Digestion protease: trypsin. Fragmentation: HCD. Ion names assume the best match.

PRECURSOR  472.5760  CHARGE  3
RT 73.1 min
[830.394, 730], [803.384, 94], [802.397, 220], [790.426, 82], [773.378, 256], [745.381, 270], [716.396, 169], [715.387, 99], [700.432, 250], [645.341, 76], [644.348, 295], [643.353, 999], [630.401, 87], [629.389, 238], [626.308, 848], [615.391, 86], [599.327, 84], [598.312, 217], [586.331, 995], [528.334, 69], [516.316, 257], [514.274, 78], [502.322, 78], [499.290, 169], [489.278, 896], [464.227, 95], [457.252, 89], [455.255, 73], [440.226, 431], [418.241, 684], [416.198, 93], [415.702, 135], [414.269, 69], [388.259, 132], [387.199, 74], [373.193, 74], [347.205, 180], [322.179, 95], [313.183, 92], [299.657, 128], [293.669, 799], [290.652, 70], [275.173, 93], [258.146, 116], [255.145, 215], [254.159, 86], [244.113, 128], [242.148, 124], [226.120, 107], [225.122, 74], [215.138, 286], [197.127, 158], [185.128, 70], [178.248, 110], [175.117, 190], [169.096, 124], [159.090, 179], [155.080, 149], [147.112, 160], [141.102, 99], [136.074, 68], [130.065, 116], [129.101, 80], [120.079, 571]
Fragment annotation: 175.12 (y1) | 347.21 (y3) | 418.24 (y4) | 489.28 (y5) | 586.33 (y6) | 293.67 (y6++) | 643.35 (y7) | 322.18 (y7++) | 790.43 (y8) | 254.16 (b2) | 440.23 (b4) | 626.31 (b5) | 773.38 (b6) | 830.39 (b7) | 415.70 (b7++) | 464.23 (b8++) | 387.20 (y8-NH3++) | 598.31 (a5) | 745.38 (a6) | 802.40 (a7) | 141.10 (int(PA-CO)) | 155.08 (int(PG)) | 169.10 (int(PA)) | 226.12 (int(GPA)) | 120.08 (immonium F) | 159.09 (immonium W)
ID: RPGEWFGPAATAR (prob. 99%)
Theoretical neutral mass: 1414.7106 Da
Mass error: -3.1 ppm
Explained intensity: 67%
Backbone bonds with an ion: 9 of 12
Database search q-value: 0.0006
Order not shown by the fragments: R1-P2, G3-E4, T11-A12